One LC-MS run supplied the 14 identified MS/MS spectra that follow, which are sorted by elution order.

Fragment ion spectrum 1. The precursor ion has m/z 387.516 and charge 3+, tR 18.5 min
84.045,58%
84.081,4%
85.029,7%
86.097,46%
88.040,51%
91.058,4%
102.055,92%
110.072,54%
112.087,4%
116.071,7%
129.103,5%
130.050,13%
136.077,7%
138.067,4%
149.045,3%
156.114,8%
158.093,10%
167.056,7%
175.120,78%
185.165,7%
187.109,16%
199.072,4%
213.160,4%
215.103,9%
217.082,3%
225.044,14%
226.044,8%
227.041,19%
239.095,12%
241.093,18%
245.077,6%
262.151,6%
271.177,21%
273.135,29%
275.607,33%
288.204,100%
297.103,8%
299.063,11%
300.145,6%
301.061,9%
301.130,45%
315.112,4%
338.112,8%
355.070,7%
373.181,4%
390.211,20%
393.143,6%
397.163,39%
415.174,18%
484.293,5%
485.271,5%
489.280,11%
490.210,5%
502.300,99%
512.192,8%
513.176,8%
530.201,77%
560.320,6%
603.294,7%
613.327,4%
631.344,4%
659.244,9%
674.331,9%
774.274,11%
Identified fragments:
mz,ion
175.120,y1 +R
288.204,y2 +I
502.300,y4 +DV
631.344,y5 +E
301.130,b2 +HY
415.174,b3 +N
530.201,b4 +D
659.244,b5 +E
774.274,b6 +D
158.093,y1-NH3
271.177,y2-NH3
484.293,y4-H2O
485.271,y4-NH3
613.327,y5-H2O
397.163,b3-H2O
512.192,b4-H2O
513.176,b4-NH3
273.135,a2
185.165,internal VI-CO
187.109,internal DV-CO
213.160,internal VI
215.103,internal DV
217.082,internal DE-CO
245.077,internal DE
393.143,internal YND
84.045,immonium E-H2O
86.097,immonium L/I
88.040,immonium D
102.055,immonium E
110.072,immonium H
112.087,immonium R-NH3
136.077,immonium Y
Plausible peptides:
1. HYNDEDVIR (confidence 99%)

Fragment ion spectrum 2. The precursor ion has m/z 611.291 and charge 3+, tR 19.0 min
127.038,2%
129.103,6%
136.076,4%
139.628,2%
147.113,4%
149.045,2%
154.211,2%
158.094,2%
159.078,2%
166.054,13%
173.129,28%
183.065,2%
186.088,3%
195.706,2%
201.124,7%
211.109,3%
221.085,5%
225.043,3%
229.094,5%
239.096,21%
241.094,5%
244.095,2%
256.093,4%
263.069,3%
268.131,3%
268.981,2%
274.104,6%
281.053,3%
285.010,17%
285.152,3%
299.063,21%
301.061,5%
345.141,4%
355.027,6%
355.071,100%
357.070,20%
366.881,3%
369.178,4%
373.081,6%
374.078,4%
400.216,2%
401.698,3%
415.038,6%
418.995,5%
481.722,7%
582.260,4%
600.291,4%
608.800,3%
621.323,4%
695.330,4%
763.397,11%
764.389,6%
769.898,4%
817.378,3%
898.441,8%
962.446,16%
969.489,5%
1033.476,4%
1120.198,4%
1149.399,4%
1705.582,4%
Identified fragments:
mz,ion
147.113,y1 +K
621.323,y5
962.446,y8 +PED
481.722,y8²⁺
1033.476,y9 +A
201.124,b2 +TV
129.103,y1-H2O
898.441,y8-CH4SO
173.129,a2
Plausible peptides:
1. TVQDAVNAAPEDNGM(ox)RK (confidence 90%)

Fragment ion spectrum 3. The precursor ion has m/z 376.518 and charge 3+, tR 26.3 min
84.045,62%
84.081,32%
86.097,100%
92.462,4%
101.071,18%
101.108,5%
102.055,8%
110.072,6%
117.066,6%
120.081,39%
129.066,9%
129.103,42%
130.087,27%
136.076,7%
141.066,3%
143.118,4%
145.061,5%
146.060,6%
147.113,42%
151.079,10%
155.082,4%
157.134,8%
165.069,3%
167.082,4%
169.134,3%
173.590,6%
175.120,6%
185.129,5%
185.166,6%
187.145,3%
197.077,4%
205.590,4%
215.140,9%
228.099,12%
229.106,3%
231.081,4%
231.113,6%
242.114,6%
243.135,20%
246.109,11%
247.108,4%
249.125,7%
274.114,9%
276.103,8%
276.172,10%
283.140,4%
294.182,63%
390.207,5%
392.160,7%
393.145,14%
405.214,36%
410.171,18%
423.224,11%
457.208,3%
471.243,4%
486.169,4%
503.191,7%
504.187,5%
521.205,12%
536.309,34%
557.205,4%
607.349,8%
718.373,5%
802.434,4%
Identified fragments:
mz,ion
147.113,y1 +K
294.182,y2 +F
423.224,y3 +E
536.309,y4 +L
607.349,y5 +A
145.061,b2 +SG
246.109,b3 +T
393.145,b4 +M(ox)
521.205,b5 +Q
129.103,y1-H2O
130.087,y1-NH3
276.172,y2-H2O
405.214,y3-H2O
718.373,y6-NH3
228.099,b3-H2O
457.208,b5-CH4SO
503.191,b5-H2O
117.066,a2
157.134,internal AL-CO
185.129,internal AL
215.140,internal LE-CO
243.135,internal LE
276.103,internal M(ox)Q
84.045,immonium E-H2O
84.081,immonium K-NH3
86.097,immonium L/I
101.071,immonium Q
101.108,immonium K
102.055,immonium E
120.081,immonium F
Plausible peptides:
1. SGTM(ox)QALEFK (confidence 99%)

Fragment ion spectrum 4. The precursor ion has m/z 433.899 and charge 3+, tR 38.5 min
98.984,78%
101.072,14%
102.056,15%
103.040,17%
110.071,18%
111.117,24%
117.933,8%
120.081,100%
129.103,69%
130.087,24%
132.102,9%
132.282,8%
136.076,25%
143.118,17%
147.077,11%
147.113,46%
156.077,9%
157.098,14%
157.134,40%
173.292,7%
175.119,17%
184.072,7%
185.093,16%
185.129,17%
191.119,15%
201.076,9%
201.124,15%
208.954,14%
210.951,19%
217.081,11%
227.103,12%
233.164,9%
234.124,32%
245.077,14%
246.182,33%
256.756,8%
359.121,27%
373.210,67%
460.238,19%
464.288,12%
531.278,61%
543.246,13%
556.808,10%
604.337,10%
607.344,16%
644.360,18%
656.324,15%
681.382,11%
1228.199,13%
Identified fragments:
mz,ion
147.113,y1 +K
373.210,y3 +PE
460.238,y4 +S
531.278,y5 +A
644.360,y6 +L
185.129,b2 +AL
543.246,b5 +DEN
656.324,b6 +L
129.103,y1-H2O
130.087,y1-NH3
157.134,a2
359.121,internal DEN
102.056,immonium E
Plausible peptides:
1. ALDENLLASPEK (confidence 99%)

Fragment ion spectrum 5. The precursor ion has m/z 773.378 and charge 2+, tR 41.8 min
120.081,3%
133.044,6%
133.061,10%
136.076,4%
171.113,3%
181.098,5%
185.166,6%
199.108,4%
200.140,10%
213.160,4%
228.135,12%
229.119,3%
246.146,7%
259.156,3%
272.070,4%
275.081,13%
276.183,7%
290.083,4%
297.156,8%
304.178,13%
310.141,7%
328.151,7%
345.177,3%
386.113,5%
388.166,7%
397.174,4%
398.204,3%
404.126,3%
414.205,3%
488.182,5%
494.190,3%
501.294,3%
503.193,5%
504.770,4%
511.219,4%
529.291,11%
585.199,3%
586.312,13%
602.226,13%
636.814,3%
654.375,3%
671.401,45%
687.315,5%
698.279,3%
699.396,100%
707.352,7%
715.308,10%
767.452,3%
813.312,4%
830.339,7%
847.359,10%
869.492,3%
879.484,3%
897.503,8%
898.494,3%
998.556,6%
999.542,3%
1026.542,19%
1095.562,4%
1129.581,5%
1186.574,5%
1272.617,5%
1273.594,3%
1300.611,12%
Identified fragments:
mz,ion
133.061,y1 +N
246.146,y2 +L
847.359,y7
304.178,b2 +RF
529.291,b4 +PQ
586.312,b5 +G
699.396,b6 +L
897.503,b8 +PT
1026.542,b9 +E
1186.574,b10 +C(cam)
1300.611,b11 +N
707.352,b12²⁺ +L
228.135,y2-H2O
229.119,y2-NH3
503.193,y4-NH3
830.339,y7-NH3
879.484,b8-H2O
504.770,b9-H2O²⁺
276.183,a2
501.294,a4
671.401,a6
1272.617,a11
171.113,internal GL
181.098,internal PT-H2O
199.108,internal PT
272.070,internal EC(cam)-H2O
275.081,internal C(cam)N
290.083,internal EC(cam)
310.141,internal PTE-H2O
328.151,internal PTE
386.113,internal EC(cam)N-H2O
388.166,internal C(cam)NL
404.126,internal EC(cam)N
488.182,internal PTEC(cam)
602.226,internal PTEC(cam)N
715.308,internal PTEC(cam)NL
120.081,immonium F
133.044,immonium C(cam)
Plausible peptides:
1. RFPQGLPTEC(cam)NLN (confidence 99%)

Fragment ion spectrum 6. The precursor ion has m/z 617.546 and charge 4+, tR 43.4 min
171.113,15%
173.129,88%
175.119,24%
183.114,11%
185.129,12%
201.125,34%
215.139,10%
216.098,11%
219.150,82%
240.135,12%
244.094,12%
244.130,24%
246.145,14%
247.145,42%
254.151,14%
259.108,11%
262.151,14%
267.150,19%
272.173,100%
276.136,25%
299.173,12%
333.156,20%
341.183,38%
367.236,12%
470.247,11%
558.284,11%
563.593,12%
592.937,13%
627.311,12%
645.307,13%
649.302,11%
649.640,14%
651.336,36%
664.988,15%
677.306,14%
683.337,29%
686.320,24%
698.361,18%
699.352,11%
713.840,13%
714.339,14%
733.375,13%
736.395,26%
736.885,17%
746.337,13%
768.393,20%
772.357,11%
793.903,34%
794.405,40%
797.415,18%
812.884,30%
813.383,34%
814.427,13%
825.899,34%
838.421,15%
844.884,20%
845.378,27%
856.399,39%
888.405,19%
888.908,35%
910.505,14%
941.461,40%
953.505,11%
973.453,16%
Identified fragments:
mz,ion
175.119,y1 +R
272.173,y2 +P
677.306,y10²⁺
844.884,y13²⁺ +PTH
563.593,y13³⁺
888.405,y14²⁺ +S
973.453,y16²⁺ +GI
649.302,y16³⁺
247.145,b2 +VF
645.307,y10-CH4SO²⁺
812.884,y13-CH4SO²⁺
856.399,y14-CH4SO²⁺
941.461,y16-CH4SO²⁺
219.150,a2
299.173,internal QGI
333.156,internal FQG
649.640,y16³⁺ iso1
813.383,y13-CH4SO²⁺ iso1
888.908,y14²⁺ iso1
Plausible peptides:
1. VFFQGISPTHYM(ox)GREWNEPR (confidence 90%)

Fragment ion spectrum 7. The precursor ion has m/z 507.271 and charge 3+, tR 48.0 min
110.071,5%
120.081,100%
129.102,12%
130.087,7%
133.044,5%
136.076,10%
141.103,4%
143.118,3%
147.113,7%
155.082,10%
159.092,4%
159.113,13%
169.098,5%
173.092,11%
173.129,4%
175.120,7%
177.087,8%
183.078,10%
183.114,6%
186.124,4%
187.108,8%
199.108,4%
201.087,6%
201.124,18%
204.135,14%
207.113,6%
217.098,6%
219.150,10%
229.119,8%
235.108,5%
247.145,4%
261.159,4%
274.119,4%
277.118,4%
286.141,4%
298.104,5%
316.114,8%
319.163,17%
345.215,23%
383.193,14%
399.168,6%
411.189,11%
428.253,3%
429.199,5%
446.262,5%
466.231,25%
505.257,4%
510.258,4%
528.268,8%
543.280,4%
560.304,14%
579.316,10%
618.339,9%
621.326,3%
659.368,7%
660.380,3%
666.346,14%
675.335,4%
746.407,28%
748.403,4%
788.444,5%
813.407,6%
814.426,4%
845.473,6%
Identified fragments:
mz,ion
147.113,y1 +K
345.215,y3 +PT
446.262,y4 +T
560.304,y5 +N
659.368,y6 +V
746.407,y7 +S
845.473,y8 +V
201.087,b2 +EA
316.114,b3 +D
429.199,b4 +I
528.268,b5 +V
675.335,b6 +F
129.102,y1-H2O
130.087,y1-NH3
428.253,y4-H2O
543.280,y5-NH3
183.078,b2-H2O
298.104,b3-H2O
411.189,b4-H2O
510.258,b5-H2O
173.092,a2
159.113,internal VS-CO
169.098,internal VS-H2O
187.108,internal VS
199.108,internal TP
201.124,internal DI-CO
219.150,internal VF-CO
229.119,internal DI
247.145,internal VF
120.081,immonium F
Plausible peptides:
1. EADIVFVSVNTPTK (confidence 99%)

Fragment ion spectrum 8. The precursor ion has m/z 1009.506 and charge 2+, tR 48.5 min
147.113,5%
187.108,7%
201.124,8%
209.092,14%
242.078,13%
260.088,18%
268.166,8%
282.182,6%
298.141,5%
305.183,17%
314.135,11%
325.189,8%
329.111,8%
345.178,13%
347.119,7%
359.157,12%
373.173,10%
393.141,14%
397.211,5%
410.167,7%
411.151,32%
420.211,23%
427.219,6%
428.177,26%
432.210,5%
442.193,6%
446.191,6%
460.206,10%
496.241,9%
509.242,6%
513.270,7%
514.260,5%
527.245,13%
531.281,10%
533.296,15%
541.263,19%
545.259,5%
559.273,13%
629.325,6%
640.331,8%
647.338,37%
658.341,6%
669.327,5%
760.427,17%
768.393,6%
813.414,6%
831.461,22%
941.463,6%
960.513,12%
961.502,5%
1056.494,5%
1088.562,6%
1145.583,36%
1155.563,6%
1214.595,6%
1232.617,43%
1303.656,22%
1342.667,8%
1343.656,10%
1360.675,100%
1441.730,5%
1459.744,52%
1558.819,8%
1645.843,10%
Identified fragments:
mz,ion
147.113,y1 +K
305.183,y3 +GT
420.211,y4 +D
533.296,y5 +I
647.338,y6 +N
760.427,y7 +L
831.461,y8 +A
960.513,y9 +E
1088.562,y10 +Q
1145.583,y11 +G
1232.617,y12 +S
1303.656,y13 +A
1360.675,y14 +G
1459.744,y15 +V
1558.819,y16 +V
1645.843,y17 +S
260.088,b3 +GSD
373.173,b4 +I
460.206,b5 +S
559.273,b6 +V
658.341,b7 +V
629.325,y6-H2O
1214.595,y12-H2O
1342.667,y14-H2O
1343.656,y14-NH3
1441.730,y15-H2O
242.078,b3-H2O
442.193,b5-H2O
541.263,b6-H2O
640.331,b7-H2O
768.393,b9-H2O
345.178,a4
432.210,a5
531.281,a6
187.108,internal SV
201.124,internal IS
Plausible peptides:
1. GSDISVVGASGQEALNIDGTK (confidence 99%)

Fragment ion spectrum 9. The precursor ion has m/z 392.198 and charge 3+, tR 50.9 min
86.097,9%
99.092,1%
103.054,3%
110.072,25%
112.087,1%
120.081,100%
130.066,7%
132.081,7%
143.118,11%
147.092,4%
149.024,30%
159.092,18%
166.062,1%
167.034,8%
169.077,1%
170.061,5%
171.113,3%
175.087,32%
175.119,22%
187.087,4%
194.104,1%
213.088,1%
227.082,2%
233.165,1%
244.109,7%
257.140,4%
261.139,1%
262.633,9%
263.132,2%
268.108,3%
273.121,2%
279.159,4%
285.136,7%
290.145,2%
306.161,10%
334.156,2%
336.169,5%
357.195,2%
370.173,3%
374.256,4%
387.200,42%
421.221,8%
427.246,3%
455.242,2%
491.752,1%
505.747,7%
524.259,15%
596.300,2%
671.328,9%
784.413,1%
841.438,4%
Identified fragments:
mz,ion
175.119,y1 +R
290.145,y2 +D
387.200,y3 +P
194.104,y3²⁺
524.259,y4 +H
262.633,y4²⁺
671.328,y5 +F
336.169,y5²⁺
784.413,y6 +L
841.438,y7 +G
421.221,y7²⁺
334.156,b2 +FW
273.121,y2-NH3
370.173,y3-NH3
505.747,y8-NH3²⁺
306.161,a2
143.118,internal GL-CO
171.113,internal GL
213.088,internal PD
244.109,internal WG
257.140,internal FH-CO
285.136,internal FH
357.195,internal WGL
455.242,internal GLFH
86.097,immonium L/I
110.072,immonium H
112.087,immonium R-NH3
120.081,immonium F
159.092,immonium W
Plausible peptides:
1. FWGLFHPDR (confidence 98%)

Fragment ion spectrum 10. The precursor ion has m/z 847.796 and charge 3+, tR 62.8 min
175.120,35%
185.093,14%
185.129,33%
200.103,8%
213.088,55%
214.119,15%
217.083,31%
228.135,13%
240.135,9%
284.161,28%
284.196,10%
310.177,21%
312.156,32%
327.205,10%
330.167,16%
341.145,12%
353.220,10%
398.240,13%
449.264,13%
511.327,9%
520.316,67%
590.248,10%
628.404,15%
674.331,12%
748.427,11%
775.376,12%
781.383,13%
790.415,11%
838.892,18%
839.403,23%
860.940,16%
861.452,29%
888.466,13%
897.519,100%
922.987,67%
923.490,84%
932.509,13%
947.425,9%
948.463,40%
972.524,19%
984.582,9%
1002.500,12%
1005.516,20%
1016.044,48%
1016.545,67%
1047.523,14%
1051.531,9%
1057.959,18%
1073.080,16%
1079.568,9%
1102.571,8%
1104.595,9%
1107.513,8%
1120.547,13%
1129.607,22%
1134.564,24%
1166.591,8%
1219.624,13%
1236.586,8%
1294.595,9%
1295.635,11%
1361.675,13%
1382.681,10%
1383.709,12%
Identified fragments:
mz,ion
175.120,y1 +R
897.519,y8
449.264,y8²⁺
922.987,y16²⁺
972.524,y17²⁺ +V
1016.044,y18²⁺ +S
1129.607,y20²⁺ +NL
185.129,b2 +AL
284.196,b3 +V
398.240,b4 +N
511.327,b5 +L
284.161,internal SVP
312.156,internal PVD
327.205,internal LVN
923.490,y16²⁺ iso1
1016.545,y18²⁺ iso1
Plausible peptides:
1. ALVNLSVPFSFRPTDPSVKPVDR (confidence 90%)

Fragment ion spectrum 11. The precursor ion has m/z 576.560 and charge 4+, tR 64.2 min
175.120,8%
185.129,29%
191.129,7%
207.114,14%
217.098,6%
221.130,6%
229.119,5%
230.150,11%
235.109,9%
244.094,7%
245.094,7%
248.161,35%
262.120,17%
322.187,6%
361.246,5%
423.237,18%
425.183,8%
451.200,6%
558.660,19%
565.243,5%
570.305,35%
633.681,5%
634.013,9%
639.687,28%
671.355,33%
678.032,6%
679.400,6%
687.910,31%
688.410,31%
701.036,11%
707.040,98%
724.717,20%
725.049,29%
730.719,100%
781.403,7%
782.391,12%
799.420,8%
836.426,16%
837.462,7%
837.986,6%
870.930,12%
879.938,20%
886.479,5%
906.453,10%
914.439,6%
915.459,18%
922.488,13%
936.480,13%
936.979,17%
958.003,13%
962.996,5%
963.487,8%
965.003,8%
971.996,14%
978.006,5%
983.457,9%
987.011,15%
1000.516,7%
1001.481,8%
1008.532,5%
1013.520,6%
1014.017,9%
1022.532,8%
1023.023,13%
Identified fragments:
mz,ion
248.161,y2 +TK
361.246,y3 +L
687.910,y12²⁺
558.660,y15³⁺ +ALD
639.687,y17³⁺ +QD
678.032,y18³⁺ +D
707.040,y19³⁺ +S
730.719,y20³⁺ +A
185.129,b2 +IA
971.996,b18²⁺
230.150,y2-H2O
679.400,y12-NH3²⁺
886.479,y16-NH3²⁺
962.996,b18-H2O²⁺
963.487,b18-NH3²⁺
229.119,internal LD
244.094,internal DQ
688.410,y12²⁺ iso1
Plausible peptides:
1. IASDQDALDRRIESLTASLTK (confidence 90%)

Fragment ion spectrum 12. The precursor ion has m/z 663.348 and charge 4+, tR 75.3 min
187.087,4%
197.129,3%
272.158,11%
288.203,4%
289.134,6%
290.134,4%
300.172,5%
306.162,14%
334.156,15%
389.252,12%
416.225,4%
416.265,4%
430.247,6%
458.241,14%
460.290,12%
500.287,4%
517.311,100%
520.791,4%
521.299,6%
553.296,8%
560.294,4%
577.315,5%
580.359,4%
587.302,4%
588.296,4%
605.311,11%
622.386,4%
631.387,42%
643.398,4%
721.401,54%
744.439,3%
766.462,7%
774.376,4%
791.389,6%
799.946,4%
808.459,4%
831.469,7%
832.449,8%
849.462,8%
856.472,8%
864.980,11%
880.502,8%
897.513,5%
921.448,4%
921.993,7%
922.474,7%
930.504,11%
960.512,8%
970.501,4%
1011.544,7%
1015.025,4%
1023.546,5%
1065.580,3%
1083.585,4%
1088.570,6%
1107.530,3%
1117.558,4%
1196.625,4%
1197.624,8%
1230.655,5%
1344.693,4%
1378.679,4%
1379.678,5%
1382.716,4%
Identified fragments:
mz,ion
288.203,y2 +IR
389.252,y3 +T
460.290,y4 +A
517.311,y5 +G
721.401,y7 +GF
849.462,y8 +Q
864.980,y16²⁺
930.504,y17²⁺ +M
1023.546,y18²⁺ +W
272.158,b3 +TGL
458.241,b4 +W
605.311,b5 +F
791.389,b6 +W
1378.679,b11
500.287,y5-NH3
416.225,y8-H2O²⁺
856.472,y16-NH3²⁺
921.993,y17-NH3²⁺
1015.025,y18-NH3²⁺
1088.570,y19-NH3²⁺
587.302,b5-H2O
430.247,a4
577.315,a5
197.129,internal PV
300.172,internal LW
306.162,internal WF-CO
334.156,internal WF
1379.678,b11 iso1
Plausible peptides:
1. TGLWFWMNSVRPVLNQGFGATIR (confidence 99%)
Probable co-eluting peptide: NANDGM(ox)SLAQTAEGALQESTNILQR/4 at m/z 662.82, with y3 416.265, y6 744.439, y7 831.469, y8 960.512

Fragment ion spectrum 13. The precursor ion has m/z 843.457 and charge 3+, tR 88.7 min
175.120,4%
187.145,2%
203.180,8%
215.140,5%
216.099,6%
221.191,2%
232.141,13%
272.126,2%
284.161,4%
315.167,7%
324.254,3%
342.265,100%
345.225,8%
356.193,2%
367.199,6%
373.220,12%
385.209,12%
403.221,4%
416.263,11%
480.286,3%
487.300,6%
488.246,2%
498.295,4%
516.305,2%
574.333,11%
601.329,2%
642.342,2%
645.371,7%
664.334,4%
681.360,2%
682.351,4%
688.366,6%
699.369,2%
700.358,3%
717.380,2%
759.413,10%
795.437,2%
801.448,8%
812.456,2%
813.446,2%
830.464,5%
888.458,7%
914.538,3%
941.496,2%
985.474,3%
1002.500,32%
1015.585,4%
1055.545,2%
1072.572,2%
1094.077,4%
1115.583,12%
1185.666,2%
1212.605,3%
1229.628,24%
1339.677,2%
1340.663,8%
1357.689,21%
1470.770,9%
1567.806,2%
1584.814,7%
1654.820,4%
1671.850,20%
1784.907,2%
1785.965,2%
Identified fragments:
mz,ion
175.120,y1 +R
373.220,y3 +PT
488.246,y4 +D
601.329,y5 +L
688.366,y6 +S
801.448,y7 +L
914.538,y8 +I
1015.585,y9 +T
216.099,b2 +TN
315.167,b3 +V
642.342,b6 +LDV
356.193,y3-NH3
Plausible peptides:
1. TNVLDVVSSLQQTQTILSLDPTR (confidence 90%)

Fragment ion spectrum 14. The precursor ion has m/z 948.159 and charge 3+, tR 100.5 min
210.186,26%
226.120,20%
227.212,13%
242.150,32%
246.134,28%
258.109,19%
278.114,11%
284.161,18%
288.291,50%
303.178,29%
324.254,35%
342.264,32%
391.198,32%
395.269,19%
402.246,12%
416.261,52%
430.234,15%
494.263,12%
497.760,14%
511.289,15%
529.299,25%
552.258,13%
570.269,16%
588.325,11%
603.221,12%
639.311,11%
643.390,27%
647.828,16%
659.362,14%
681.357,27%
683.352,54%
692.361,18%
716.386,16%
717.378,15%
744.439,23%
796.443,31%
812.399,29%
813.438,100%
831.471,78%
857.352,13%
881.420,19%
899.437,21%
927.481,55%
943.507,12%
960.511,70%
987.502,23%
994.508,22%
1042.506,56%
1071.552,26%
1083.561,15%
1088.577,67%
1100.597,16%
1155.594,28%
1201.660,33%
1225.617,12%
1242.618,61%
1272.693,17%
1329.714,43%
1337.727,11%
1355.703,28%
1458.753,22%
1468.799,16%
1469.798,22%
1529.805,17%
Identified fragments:
mz,ion
402.246,y3 +NLR
588.325,y4 +W
659.362,y5 +A
716.386,y6 +G
813.438,y7 +P
927.481,y8 +N
1042.506,y9 +D
1155.594,y10 +L
1242.618,y11 +S
1355.703,y12 +I
1468.799,y13 +L
430.234,b4
529.299,b5 +V
692.361,b6 +Y
284.161,b3-H2O
511.289,b5-H2O
226.120,internal PGA
391.198,internal QVY
570.269,internal PGAWSA
1469.798,y13 iso1
Plausible peptides:
1. STIQVYPGAWSAILISLDNPGAWNLR (confidence 90%)

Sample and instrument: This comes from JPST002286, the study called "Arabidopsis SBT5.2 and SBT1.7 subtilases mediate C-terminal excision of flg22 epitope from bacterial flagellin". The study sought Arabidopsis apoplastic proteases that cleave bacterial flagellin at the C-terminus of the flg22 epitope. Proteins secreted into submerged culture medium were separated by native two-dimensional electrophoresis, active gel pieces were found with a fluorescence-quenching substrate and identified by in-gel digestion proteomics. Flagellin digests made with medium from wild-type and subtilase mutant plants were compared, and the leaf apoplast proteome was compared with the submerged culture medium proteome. Sample details: organism: Arabidopsis thaliana; strain: Columbia; material: submerged culture medium; genotype: wild type; medium: B5 liquid medium with 1% sucrose; extract: Lys-C/trypsin digest. Protease: trypsin. Instrument = Q Exactive; fragmentation = HCD.